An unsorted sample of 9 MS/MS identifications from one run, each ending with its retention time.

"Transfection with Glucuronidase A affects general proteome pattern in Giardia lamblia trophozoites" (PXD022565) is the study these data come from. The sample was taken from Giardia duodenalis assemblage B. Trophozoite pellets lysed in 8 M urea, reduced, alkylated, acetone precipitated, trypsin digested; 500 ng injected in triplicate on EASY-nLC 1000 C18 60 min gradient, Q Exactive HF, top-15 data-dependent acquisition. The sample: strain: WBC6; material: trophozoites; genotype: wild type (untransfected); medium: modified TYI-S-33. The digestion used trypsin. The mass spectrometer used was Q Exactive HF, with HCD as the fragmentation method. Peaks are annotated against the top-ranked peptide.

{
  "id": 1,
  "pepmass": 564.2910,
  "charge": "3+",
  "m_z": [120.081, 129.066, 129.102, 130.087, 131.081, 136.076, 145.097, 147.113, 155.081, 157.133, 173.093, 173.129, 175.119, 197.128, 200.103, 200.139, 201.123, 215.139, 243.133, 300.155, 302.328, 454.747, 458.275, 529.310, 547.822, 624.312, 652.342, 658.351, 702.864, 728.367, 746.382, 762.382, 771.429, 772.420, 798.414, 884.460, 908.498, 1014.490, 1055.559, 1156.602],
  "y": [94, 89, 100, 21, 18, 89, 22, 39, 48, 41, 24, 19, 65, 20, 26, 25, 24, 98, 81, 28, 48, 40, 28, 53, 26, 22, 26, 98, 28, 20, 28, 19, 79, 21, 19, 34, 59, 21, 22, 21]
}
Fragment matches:
| m/z | ion |
|---|---|
| 120.081 | imm. F |
| 129.066 | b2 |
| 175.119 | y1 |
| 200.103 | b3 |
| 215.139 | internal-IE-CO |
| 243.133 | internal-IE |
| 454.747 | y8++ |
| 458.275 | y4 |
| 529.310 | y5 |
| 652.342 | y11++ |
| 658.351 | y6 |
| 702.864 | y12++ |
| 746.382 | y13++ |
| 771.429 | y7 |
| 908.498 | y8 |
| 1055.559 | y9 |
| 1156.602 | y10 |
Call: AGASTFTFHIEAPSVR
Confidence in the match: very high, 99%
Could also be: none close
Eluted at 40.5 min

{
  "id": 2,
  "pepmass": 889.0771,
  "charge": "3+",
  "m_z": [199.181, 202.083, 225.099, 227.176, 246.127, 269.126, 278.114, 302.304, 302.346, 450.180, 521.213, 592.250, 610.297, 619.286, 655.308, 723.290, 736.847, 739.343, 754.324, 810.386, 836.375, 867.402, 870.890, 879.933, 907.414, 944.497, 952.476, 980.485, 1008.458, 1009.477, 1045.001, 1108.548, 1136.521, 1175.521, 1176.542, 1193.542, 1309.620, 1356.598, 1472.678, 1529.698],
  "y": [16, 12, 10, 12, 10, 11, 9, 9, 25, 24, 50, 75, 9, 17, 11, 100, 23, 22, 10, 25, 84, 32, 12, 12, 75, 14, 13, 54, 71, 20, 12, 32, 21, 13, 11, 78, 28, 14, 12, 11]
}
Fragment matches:
| m/z | ion |
|---|---|
| 199.181 | a2 |
| 202.083 | internal-SN |
| 227.176 | b2 |
| 278.114 | internal-NY |
| 450.180 | y3 |
| 521.213 | y4 |
| 592.250 | y5 |
| 610.297 | b5 |
| 655.308 | b12++ |
| 723.290 | y6 |
| 736.847 | b13++ |
| 739.343 | b6 |
| 810.386 | b7 |
| 836.375 | y7 |
| 867.402 | b8 |
| 907.414 | y8 |
| 980.485 | b9 |
| 1008.458 | y9 |
| 1108.548 | b10 |
| 1136.521 | y10 |
| 1175.521 | y11-H2O |
| 1193.542 | y11 |
| 1309.620 | b12 |
| 1356.598 | y12 |
| 1472.678 | b13 |
| 1529.698 | b14 |
Call: LLMDHEAGIQSNYGQTALMAAC[Carbamidomethyl]DR
Confidence in the match: very high, 99%
Could also be: none close
Eluted at 39.9 min

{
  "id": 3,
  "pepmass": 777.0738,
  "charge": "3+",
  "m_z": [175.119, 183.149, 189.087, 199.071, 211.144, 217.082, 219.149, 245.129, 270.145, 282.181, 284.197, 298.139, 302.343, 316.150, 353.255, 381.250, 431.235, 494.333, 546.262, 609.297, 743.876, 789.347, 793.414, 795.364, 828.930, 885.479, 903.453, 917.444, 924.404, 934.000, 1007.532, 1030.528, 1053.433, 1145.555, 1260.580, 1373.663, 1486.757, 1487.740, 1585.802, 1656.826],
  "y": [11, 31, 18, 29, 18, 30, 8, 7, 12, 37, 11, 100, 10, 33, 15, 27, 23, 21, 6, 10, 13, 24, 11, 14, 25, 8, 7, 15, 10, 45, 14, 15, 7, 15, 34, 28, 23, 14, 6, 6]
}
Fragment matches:
| m/z | ion |
|---|---|
| 175.119 | y1 |
| 183.149 | internal-PI-CO |
| 189.087 | a2 |
| 199.071 | b2-H2O |
| 211.144 | internal-PI |
| 217.082 | b2 |
| 245.129 | internal-FP |
| 282.181 | internal-PIA |
| 284.197 | internal-IAV |
| 298.139 | b3-H2O |
| 316.150 | b3 |
| 381.250 | internal-PIAV |
| 431.235 | y4 |
| 494.333 | internal-PIAVL |
| 546.262 | y5 |
| 743.876 | y13++ |
| 789.347 | y7 |
| 793.414 | y14++ |
| 828.930 | y15++ |
| 885.479 | y16++ |
| 917.444 | y8 |
| 934.000 | y17++ |
| 1007.532 | y18++ |
| 1030.528 | y9 |
| 1145.555 | y10 |
| 1260.580 | y11 |
| 1373.663 | y12 |
| 1486.757 | y13 |
| 1585.802 | y14 |
Call: DTVFPIAVLIDDLKNEDANAR
Confidence in the match: very high, 99%
Could also be: none close
Eluted at 65.7 min

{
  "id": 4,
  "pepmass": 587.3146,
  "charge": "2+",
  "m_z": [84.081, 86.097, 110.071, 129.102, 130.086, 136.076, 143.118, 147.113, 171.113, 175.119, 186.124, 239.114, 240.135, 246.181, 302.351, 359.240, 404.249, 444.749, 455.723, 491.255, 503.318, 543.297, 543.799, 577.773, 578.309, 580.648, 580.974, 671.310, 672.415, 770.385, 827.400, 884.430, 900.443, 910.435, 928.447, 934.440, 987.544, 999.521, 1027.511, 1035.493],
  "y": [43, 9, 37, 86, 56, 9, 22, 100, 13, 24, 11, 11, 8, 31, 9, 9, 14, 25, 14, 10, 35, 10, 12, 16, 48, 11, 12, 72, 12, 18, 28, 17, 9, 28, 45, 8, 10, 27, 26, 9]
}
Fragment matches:
| m/z | ion |
|---|---|
| 84.081 | imm. K-NH3 |
| 129.102 | y1-H2O |
| 130.086 | y1-NH3 |
| 143.118 | a2 |
| 147.113 | y1 |
| 171.113 | b2 |
| 246.181 | y2 |
| 404.249 | y4 |
| 444.749 | y8++ |
| 455.723 | b9-H2O++ |
| 503.318 | y5 |
| 578.309 | prec-H2O++ |
| 671.310 | b6 |
| 770.385 | b7 |
| 827.400 | b8 |
| 910.435 | b9-H2O |
| 928.447 | b9 |
| 999.521 | a10 |
| 1027.511 | b10 |
Call: AVDRNDVGTVK
Confidence in the match: very high, 99%
Could also be: none close
Eluted at 13.8 min

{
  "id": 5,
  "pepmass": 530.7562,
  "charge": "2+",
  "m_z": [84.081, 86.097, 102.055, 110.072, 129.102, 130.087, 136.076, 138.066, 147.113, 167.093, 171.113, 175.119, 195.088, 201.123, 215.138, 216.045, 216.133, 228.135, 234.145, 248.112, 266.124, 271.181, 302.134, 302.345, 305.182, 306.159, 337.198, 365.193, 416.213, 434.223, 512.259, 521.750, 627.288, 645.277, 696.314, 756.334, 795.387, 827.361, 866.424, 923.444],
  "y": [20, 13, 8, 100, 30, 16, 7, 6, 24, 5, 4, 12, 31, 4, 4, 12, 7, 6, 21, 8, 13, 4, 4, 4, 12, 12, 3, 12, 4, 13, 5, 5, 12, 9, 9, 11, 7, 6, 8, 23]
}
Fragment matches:
| m/z | ion |
|---|---|
| 84.081 | imm. K-NH3 |
| 102.055 | imm. E |
| 110.072 | imm. H |
| 129.102 | y1-H2O |
| 130.087 | y1-NH3 |
| 147.113 | y1 |
| 167.093 | a2 |
| 171.113 | internal-AV |
| 195.088 | b2 |
| 216.133 | y2-H2O |
| 228.135 | internal-GAV |
| 234.145 | y2 |
| 248.112 | b3-H2O |
| 266.124 | b3 |
| 305.182 | y3 |
| 337.198 | a4 |
| 365.193 | b4 |
| 416.213 | y4-H2O |
| 434.223 | y4 |
| 512.259 | b5 |
| 521.750 | prec-H2O++ |
| 627.288 | b6 |
| 696.314 | y6 |
| 756.334 | b7 |
| 795.387 | y7 |
| 827.361 | b8 |
| 866.424 | y8 |
| 923.444 | y9 |
Call: HGAVFDEASK
Confidence in the match: very high, 99%
Could also be: none close
Eluted at 15.3 min

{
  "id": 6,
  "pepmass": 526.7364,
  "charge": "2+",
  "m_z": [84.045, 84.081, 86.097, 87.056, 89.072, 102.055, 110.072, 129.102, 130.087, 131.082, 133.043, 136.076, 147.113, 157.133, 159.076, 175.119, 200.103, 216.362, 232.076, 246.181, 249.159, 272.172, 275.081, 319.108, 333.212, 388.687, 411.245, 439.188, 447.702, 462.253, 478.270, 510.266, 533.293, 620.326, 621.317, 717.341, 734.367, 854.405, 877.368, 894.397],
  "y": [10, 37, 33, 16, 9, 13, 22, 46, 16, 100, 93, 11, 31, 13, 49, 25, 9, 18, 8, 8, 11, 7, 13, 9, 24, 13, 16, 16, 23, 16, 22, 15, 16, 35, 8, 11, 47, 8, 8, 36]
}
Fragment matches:
| m/z | ion |
|---|---|
| 84.045 | imm. E-H2O |
| 84.081 | imm. K-NH3 |
| 87.056 | imm. N |
| 102.055 | imm. E |
| 129.102 | y1-H2O |
| 130.087 | y1-NH3 |
| 131.082 | a2 |
| 133.043 | imm. C(cam) |
| 147.113 | y1 |
| 159.076 | b2 |
| 232.076 | internal-AC[Carbamidomethyl] |
| 246.181 | y2 |
| 275.081 | internal-C[Carbamidomethyl]N |
| 319.108 | b3 |
| 333.212 | y3 |
| 439.188 | y8-NH3++ |
| 447.702 | y8++ |
| 462.253 | y4 |
| 533.293 | y5 |
| 620.326 | y6 |
| 717.341 | y7-NH3 |
| 734.367 | y7 |
| 877.368 | y8-NH3 |
| 894.397 | y8 |
Call: SAC[Carbamidomethyl]NSAESVK
Confidence in the match: very high, 99%
Could also be: none close
Eluted at 12.0 min

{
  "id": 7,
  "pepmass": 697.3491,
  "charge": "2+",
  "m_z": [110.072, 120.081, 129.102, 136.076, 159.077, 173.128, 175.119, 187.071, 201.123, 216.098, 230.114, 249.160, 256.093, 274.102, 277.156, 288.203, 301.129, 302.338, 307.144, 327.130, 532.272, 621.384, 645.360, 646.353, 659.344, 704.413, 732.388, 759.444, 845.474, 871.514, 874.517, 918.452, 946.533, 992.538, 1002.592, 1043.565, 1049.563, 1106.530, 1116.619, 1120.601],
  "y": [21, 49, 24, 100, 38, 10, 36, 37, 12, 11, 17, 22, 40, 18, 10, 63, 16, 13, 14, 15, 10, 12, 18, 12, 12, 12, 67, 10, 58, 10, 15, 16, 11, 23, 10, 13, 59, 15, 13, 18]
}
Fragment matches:
| m/z | ion |
|---|---|
| 120.081 | imm. F |
| 159.077 | a2 |
| 173.128 | internal-LS-CO |
| 175.119 | y1 |
| 187.071 | b2 |
| 201.123 | internal-LS |
| 216.098 | internal-SAG |
| 230.114 | internal-ASA |
| 256.093 | b3-H2O |
| 274.102 | b3 |
| 288.203 | y2 |
| 327.130 | b4-H2O |
| 532.272 | y4 |
| 645.360 | y5 |
| 732.388 | y6 |
| 845.474 | y7 |
| 992.538 | y8 |
| 1049.563 | y9 |
| 1120.601 | y10 |
Call: DASAGFLSLEDLR
Confidence in the match: very high, 99%
Could also be: none close
Eluted at 47.9 min

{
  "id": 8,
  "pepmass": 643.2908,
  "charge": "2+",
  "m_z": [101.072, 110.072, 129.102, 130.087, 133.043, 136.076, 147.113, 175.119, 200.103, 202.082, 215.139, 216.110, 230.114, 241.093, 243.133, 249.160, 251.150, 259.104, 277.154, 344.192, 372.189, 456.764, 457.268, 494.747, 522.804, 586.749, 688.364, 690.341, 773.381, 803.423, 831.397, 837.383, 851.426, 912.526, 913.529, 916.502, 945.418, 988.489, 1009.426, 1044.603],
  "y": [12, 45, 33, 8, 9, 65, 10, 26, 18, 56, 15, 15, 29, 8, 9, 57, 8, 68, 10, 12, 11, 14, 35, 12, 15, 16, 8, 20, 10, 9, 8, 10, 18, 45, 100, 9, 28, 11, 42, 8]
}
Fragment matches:
| m/z | ion |
|---|---|
| 136.076 | imm. Y |
| 175.119 | y1 |
| 249.160 | a2 |
| 277.154 | b2 |
| 586.749 | y10++ |
| 690.341 | y6 |
| 773.381 | y7-CH4SO |
| 837.383 | y7 |
| 1009.426 | y9 |
Call: IYGDM[Oxidation]GTDIER
Confidence in the match: very high, 99%
Could also be: none close
Eluted at 21.6 min

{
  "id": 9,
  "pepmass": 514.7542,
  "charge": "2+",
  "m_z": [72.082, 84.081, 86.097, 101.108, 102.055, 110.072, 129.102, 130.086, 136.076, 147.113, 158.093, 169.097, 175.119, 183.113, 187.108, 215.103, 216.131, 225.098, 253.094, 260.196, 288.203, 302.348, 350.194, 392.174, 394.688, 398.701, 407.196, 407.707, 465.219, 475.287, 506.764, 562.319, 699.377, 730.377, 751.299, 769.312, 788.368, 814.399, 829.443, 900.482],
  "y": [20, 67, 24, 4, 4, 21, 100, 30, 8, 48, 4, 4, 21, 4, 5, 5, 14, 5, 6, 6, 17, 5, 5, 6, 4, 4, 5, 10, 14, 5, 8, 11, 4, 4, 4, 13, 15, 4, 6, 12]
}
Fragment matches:
| m/z | ion |
|---|---|
| 72.082 | imm. V |
| 84.081 | imm. K-NH3 |
| 86.097 | imm. L/I |
| 101.108 | imm. K |
| 110.072 | imm. H |
| 129.102 | y1-H2O |
| 130.086 | y1-NH3 |
| 147.113 | y1 |
| 187.108 | a2 |
| 215.103 | b2 |
| 225.098 | internal-HS |
| 253.094 | internal-DH |
| 260.196 | y2 |
| 350.194 | y7++ |
| 398.701 | y8-H2O++ |
| 407.707 | y8++ |
| 465.219 | y9++ |
| 475.287 | y5 |
| 562.319 | y6 |
| 699.377 | y7 |
| 751.299 | b8-H2O |
| 769.312 | b8 |
| 814.399 | y8 |
Call: VDDHSSGAIK
Confidence in the match: very high, 99%
Could also be: none close
Eluted at 12.0 min